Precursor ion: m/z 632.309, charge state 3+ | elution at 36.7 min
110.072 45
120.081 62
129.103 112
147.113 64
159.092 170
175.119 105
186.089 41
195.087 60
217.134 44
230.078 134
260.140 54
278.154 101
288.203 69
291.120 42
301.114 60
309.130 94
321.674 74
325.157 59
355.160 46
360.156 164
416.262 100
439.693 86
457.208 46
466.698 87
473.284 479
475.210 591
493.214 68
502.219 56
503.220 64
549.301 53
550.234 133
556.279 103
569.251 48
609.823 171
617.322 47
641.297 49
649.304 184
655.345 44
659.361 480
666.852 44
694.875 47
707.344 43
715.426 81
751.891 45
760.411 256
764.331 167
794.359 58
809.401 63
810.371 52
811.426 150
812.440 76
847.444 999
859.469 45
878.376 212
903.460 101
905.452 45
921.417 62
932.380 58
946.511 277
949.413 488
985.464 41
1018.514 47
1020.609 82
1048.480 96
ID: HGNPSGVDNAVSTWGGALR
Chance of being right: 0.99
Close rivals: none
PTMs: none
Chemical formula: C80H123N27O27
Monoisotopic mass: 1893.9082 Da
Protein's organism: Homo sapiens
Observed mass: 1893.905 Da
Stretches of unproven order: H1-G2, P4-S5, G16-A17
What each peak is: 110.072 imm(H), 159.092 imm(W), 175.119 y1, 186.089 internal-NA, 195.087 b2, 230.078 internal-DN, 288.203 y2, 291.120 b3-H2O, 301.114 internal-DNA, 309.130 b3, 321.674 y6-NH3^2+, 325.157 b7^2+, 416.262 y4, 439.693 b9^2+, 466.698 b10-NH3^2+, 473.284 y5, 475.210 b10^2+, 493.214 b5, 550.234 b6, 649.304 b7, 659.361 y6, 760.411 y7, 764.331 b8, 847.444 y8, 878.376 b9, 921.417 a10, 932.380 b10-NH3, 946.511 y9, 949.413 b10, 1048.480 b11

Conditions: Sample origin: Homo sapiens. Dissociation method: HCD.